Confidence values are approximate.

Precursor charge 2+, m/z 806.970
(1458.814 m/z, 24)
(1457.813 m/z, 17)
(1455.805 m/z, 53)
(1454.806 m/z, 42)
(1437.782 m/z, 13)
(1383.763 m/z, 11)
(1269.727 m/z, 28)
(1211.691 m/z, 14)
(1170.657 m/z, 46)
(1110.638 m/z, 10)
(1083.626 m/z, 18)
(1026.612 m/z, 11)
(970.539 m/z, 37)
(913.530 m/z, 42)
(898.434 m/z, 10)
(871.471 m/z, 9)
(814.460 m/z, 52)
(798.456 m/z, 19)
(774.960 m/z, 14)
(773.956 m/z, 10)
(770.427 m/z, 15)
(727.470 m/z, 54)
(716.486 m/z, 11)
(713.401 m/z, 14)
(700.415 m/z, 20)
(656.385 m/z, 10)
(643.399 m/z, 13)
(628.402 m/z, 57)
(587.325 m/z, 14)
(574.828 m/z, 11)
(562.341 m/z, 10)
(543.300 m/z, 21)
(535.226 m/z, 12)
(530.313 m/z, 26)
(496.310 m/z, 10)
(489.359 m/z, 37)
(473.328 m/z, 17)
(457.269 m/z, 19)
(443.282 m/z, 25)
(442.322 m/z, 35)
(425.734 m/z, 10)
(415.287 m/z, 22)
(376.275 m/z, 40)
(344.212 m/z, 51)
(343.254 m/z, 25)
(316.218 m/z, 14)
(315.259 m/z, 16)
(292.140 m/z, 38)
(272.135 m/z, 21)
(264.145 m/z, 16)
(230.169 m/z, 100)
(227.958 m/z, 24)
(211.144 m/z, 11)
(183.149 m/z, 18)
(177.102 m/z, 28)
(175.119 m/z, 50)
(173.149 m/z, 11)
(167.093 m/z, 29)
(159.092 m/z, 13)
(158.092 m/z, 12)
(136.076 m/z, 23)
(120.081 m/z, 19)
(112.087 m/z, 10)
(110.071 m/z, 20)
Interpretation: (+229.16)-NVSLGNVLANINR (prob. 99%)
Chemical formula: C66[13C]4H122N21[15N]O21 | Share of listed intensity explained: 43% | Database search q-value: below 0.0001 | Precursor neutral mass: 1611.925 Da | Residues whose order the peaks leave open: A9-N10, I11-N12
What each peak is: 112.087 (immonium R-NH3), 158.092 (y_1-NH3), 175.119 (y_1), 230.169 (cleaved tag), 272.135 (y_2-NH3), 316.218 (a_1), 344.212 (b_1), 415.287 (a_2), 443.282 (b_2), 457.269 (y_8 2+), 530.313 (b_3), 587.325 (y_5), 643.399 (b_4), 700.415 (b_5), 798.456 (parent-NH3 2+), 814.460 (b_6), 913.530 (b_7), 970.539 (y_9), 1026.612 (b_8), 1083.626 (y_10), 1170.657 (y_11), 1211.691 (b_10), 1269.727 (y_12)

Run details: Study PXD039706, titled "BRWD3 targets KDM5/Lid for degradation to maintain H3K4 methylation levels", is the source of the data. The sample originates from Drosophila melanogaster. 18-24 h embryos lysed in NP40 buffer; anti-HA magnetic bead IP; methanol/chloroform precipitation, trypsin digestion, TMT10plex labelling, pooled; MudPIT (C18/SCX) nanoLC-MS/MS with data-dependent HCD on Orbitrap. Sample conditions: material: embryos; time: 18-24 h after egg laying; extract: anti-HA immunoprecipitation; mixed conditions: BRWD3-HA IP and Oregon-R control IP, 3 replicates each. Proteins were cut into peptides with trypsin. MS/MS on Orbitrap Fusion, fragmentation by HCD.